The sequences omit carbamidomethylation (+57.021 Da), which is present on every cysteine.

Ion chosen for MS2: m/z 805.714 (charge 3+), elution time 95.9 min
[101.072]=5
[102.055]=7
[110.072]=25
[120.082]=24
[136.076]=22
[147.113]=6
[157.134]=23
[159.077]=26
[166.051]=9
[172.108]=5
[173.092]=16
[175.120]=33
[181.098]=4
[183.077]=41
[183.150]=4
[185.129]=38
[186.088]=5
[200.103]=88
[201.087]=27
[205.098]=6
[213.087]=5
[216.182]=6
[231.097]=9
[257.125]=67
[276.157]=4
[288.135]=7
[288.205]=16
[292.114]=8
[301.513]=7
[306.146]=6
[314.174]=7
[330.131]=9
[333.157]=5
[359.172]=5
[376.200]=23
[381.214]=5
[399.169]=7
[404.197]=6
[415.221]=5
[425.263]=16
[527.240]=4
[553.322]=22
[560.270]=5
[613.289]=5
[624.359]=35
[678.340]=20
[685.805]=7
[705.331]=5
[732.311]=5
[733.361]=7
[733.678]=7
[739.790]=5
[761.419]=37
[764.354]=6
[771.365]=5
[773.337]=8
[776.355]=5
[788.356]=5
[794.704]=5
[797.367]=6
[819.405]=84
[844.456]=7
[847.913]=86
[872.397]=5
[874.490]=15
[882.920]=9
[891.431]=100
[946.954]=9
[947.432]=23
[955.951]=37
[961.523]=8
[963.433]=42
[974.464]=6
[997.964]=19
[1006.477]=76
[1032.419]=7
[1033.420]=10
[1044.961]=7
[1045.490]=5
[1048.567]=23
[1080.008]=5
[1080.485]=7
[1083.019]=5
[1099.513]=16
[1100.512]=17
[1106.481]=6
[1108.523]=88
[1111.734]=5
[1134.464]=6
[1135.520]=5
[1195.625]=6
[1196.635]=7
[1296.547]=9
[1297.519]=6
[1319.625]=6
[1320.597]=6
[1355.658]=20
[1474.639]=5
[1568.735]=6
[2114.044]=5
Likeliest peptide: AQGFTESGPGQCFSSLHAQHLR (99%)
Modified residues: only the fixed ones | Molecular formula: C103H155N33O33S | Theoretical neutral mass: 2414.1186 Da | Explained intensity: 68% | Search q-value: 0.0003 | Measured neutral mass: 2414.120 Da | Order taken from the database: A1-Q2, P9-Q11, S14-L16
Ion assignments: 891.431 [y16 2+], 1108.523 [y20 2+], 200.103 [b2], 847.913 [y15 2+], 819.405 [y14 2+], 1006.477 [y18 2+], 257.125 [b3], 183.077 [b2-NH3], 761.419 [y6], 955.951 [y17 2+], 624.359 [y5], 175.120 [y1], 110.072 [imm H], 120.082 [imm F], 947.432 [y17-NH3 2+], 376.200 [a4], 1048.567 [y9], 553.322 [y4], 1355.658 [y11], 678.340 [y11 2+], 997.964 [y18-NH3 2+], 425.263 [y3], 288.205 [y2], 1099.513 [y20-H2O 2+], 231.097 [internal-TE], 946.954 [y17-H2O 2+], 882.920 [y16-NH3 2+], 733.361 [y12-H2O 2+], 1196.635 [y10 isotope], 102.055 [imm E], 288.135 [internal-GFT-H2O], 306.146 [internal-GFT], 205.098 [internal-GF], 1195.625 [y10], 404.197 [b4], 213.087 [internal-TE-H2O], 172.108 [a2], 1080.008 [y19 2+], 186.088 [internal-QG], 333.157 [internal-QGF], 101.072 [imm Q], 381.214 [y6 2+]

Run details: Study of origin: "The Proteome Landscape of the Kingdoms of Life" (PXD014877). Sample conditions: organism: Gallus gallus; fraction: high-pH fraction 7. Cleaved with trypsin. The measurements used Q Exactive as the mass spectrometer and HCD for fragmentation.